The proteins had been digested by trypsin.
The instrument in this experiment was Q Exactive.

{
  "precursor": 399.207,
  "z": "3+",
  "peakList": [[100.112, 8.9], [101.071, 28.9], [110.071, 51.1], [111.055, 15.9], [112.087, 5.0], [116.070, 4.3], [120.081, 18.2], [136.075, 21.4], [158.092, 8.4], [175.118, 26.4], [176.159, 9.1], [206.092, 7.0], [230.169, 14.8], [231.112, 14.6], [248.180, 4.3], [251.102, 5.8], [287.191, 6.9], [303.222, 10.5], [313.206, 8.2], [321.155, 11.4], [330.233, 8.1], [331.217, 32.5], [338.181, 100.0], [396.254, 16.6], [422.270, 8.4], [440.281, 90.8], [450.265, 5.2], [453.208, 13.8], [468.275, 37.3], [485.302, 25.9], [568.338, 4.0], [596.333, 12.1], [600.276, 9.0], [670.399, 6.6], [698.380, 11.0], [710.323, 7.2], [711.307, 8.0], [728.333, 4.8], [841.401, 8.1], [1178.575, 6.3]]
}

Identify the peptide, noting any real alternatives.
(+229.16)-THQFDYR
Match confidence: very high, 99%
Alternatives: -

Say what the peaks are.
ion	m/z
immonium Q	101.07
immonium H	110.07
immonium R-NH3	112.09
immonium F	120.08
immonium Y	136.08
y1-NH3+	158.09
y1+	175.12
cleaved tag	230.17
a1+	303.22
y2-NH3+	321.16
b1+	331.22
y2+	338.18
a2+	440.28
b2-H2O+	450.27
y3+	453.21
b2+	468.28
a3+	568.34
b3+	596.33
y4+	600.28
y5-H2O+	710.32
y5-NH3+	711.31
y5+	728.33
b5-NH3+	841.40

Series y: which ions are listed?
y1, y2, y3, y4 and y5.